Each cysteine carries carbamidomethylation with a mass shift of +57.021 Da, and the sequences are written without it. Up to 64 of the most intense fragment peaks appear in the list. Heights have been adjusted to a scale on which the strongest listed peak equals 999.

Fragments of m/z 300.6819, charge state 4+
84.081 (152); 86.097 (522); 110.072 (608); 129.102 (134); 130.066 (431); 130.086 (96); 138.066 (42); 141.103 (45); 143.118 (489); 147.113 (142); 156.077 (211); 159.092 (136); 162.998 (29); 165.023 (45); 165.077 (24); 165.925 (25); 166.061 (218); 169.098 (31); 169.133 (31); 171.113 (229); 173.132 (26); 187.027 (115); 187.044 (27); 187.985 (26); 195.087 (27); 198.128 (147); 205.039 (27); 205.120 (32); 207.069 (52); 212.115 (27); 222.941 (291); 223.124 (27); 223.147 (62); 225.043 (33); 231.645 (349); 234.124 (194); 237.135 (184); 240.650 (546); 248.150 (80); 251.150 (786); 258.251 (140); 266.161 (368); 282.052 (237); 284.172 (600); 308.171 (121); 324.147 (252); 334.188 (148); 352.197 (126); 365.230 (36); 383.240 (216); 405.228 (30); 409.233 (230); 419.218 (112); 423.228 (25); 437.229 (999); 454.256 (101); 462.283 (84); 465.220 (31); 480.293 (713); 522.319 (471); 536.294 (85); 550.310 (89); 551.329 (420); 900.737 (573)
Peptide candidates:
  IHWIVAPVHK, secure
Mods: none
Chemical formula: C59H90N16O11
Calculated mass: 1198.6975 Da
Mass error: +0.8 ppm
Backbone bonds with an ion: 8 of 9
Protein match: Ribosomal protein L15 (BJF96_g914, A0AA45AQV7)
Organism: Verticillium dahliae
Residues whose order the peaks leave open: I1-H2
Annotation: 84.081 -> imm(K-NH3) | 86.097 -> imm(L/I) | 110.072 -> imm(H) | 129.102 -> y1-H2O | 130.086 -> y1-NH3 | 141.103 -> internal AP-CO | 143.118 -> internal VA-CO | 147.113 -> y1 | 159.092 -> imm(W) | 169.098 -> internal AP | 171.113 -> internal VA | 237.135 -> internal VH | 240.650 -> y4²⁺ | 251.150 -> b2 | 266.161 -> y2-H2O | 284.172 -> y2 | 324.147 -> internal HW | 334.188 -> internal PVH | 365.230 -> y3-H2O | 383.240 -> y3 | 419.218 -> b3-H2O | 437.229 -> b3 | 462.283 -> y4-H2O | 480.293 -> y4 | 522.319 -> a4 | 536.294 -> internal HWIV | 550.310 -> b4 | 551.329 -> y5

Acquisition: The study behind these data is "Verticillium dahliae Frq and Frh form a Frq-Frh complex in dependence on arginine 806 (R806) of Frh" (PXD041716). The sample originates from Verticillium dahliae JR2. Experimental condition: strain: JR2; material: mycelium; medium: simulated xylem medium; time: 2 days; extract: GFP pull-down eluate. Digested with trypsin. The data come from Q Exactive HF. Note that fragments of known charge are reported as if singly charged.